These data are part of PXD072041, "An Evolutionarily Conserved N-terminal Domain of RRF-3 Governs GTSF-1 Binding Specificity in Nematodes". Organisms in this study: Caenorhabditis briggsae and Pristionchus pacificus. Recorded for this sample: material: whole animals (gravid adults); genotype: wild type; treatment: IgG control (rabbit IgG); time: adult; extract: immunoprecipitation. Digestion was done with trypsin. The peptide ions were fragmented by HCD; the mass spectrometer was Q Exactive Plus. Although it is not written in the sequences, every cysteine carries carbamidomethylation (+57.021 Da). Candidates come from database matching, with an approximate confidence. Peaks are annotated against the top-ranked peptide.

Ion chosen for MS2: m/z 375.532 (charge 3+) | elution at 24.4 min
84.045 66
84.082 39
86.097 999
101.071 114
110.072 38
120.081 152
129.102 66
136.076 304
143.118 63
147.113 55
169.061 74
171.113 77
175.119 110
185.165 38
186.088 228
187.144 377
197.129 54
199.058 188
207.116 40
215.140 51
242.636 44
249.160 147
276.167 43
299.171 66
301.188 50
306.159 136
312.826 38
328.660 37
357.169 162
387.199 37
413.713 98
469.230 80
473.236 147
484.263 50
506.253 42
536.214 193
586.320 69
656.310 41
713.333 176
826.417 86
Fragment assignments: 175.119 -> y1, 276.167 -> y2, 207.116 -> y3(2+), 484.263 -> y4, 242.636 -> y4(2+), 656.310 -> y6, 328.660 -> y6(2+), 713.333 -> y7, 357.169 -> y7(2+), 826.417 -> y8, 413.713 -> y8(2+), 506.253 -> y10(2+), 171.113 -> b2, 299.171 -> b3, 469.230 -> y9-NH3(2+), 143.118 -> a2, 186.088 -> int(GQ), 84.045 -> Q-NH3 immonium, 86.097 -> L/I immonium, 101.071 -> Q immonium, 110.072 -> H immonium
Proposed peptide: IGQLGGDAHTR (confidence 99%)
Modifications: none; Formula: C46H77N17O16; Calculated mass: 1123.5734 Da; Intensity explained: 55%; Bonds covered: 9 of 10; Protein: Uncharacterized protein (WBGene00118433, A0A2A6BWG6); Protein positions: 117-127; Measured neutral mass: 1123.574 Da